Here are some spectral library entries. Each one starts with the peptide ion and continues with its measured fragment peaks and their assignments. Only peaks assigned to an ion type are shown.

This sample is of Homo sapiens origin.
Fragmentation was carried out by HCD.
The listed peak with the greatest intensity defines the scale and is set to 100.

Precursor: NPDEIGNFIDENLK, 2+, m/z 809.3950
102.055 9 immonium E
120.081 42 immonium F
129.102 26 y1-H2O
130.086 18 y1-NH3
147.113 32 y1
184.108 22 a2
185.093 10 int(PD-CO)
195.077 50 b2-NH3
212.103 92 b2
213.087 41 int(PD)
233.166 13 int(FI-CO)
245.077 18 int(DE)
260.197 20 y2
261.160 17 int(FI)
309.121 17 b3-H2O
310.104 53 b3-NH3
319.141 19 int(GNF)
327.130 26 b3
342.130 56 int(PDE)
357.213 11 y3-NH3
359.120 12 int(DEN)
374.241 31 y3
428.178 18 a4
432.225 9 int(IGNF)
438.159 9 b4-H2O
439.146 48 b4-NH3
456.173 69 b4
485.273 9 y4-H2O
503.283 39 y4
552.231 11 b5-NH3
618.311 81 y5
731.394 34 y6
878.462 25 y7
975.474 10 y8-NH3
992.507 10 y8
1032.502 18 y9-NH3
1049.527 100 y9
1162.609 32 y10
Certainty: 99%